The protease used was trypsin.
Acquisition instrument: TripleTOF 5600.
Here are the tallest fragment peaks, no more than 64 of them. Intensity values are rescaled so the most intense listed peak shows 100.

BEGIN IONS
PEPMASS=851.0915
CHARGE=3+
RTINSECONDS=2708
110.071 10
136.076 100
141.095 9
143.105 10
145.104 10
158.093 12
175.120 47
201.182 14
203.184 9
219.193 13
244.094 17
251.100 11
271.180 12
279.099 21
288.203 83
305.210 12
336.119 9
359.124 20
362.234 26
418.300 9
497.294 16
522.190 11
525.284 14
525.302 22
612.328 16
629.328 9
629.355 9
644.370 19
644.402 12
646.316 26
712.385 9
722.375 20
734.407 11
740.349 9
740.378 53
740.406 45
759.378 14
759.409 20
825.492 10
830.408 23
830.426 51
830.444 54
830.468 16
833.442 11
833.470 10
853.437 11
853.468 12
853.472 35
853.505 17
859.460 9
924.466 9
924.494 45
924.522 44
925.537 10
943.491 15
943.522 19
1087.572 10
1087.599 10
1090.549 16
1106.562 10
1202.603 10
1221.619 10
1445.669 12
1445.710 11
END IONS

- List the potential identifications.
  (itraq8)-GYSQLAYDGADYIALNEDLR - 0.99

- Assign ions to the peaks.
  136.076 (imm. Y) | 288.203 (y2) | 830.444 (y7) | 740.378 (b4) | 175.120 (y1) | 924.522 (b6) | 853.472 (b5) | 362.234 (b1) | 646.316 (y5) | 525.302 (b2) | 279.099 (internal YD) | 759.409 (y6) | 722.375 (b4-H2O) | 943.522 (y8) | 244.094 (internal NE) | 497.294 (a2) | 612.328 (b3) | 271.180 (y2-NH3) | 158.093 (y1-NH3) | 1445.669 (b11) | 1087.572 (b7) | 1202.603 (b8) | 1106.562 (y9) | 1221.619 (y10) | 336.119 (internal YDG)

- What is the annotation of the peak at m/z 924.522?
  The signal at m/z 924.522 corresponds to b6, namely the first 6 residues (GYSQLA), charge 1+.

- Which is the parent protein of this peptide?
  MHC class I antigen (FLA-Z, Q95IK1), residues 21 to 40; it is shared, with other genes numbering 1.

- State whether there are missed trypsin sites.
  Missed sites: 0.

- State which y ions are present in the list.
  y1, y2, y5, y6, y7, y8, y9 and y10.